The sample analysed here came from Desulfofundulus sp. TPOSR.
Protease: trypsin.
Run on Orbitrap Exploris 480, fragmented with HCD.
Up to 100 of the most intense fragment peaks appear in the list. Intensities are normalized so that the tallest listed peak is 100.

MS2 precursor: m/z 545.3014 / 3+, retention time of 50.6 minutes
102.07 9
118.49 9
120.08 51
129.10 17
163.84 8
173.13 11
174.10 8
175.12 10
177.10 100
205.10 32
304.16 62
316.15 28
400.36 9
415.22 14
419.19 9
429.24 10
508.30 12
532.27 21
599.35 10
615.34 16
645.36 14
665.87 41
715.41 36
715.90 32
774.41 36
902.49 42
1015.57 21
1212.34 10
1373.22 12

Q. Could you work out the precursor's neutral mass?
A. 1632.882 Da, i.e. (m/z − 1.00728) × 3.

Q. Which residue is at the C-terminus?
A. R, that is, arginine.

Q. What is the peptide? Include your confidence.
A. GFVTDVLKEVIEER [0.98]

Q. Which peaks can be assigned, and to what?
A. 120.08 imm. F, 175.12 y1, 177.10 a2, 205.10 b2, 304.16 b3, 508.30 y8 2+, 615.34 y10 2+, 645.36 y5, 665.87 b12 2+, 715.41 y12 2+, 774.41 y6, 902.49 y7, 1015.57 y8

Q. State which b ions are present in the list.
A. b2, b3 and b12.

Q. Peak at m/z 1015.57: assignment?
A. The ion y8 accounts for m/z 1015.57: the last 8 residues (LKEVIEER), charge 1+.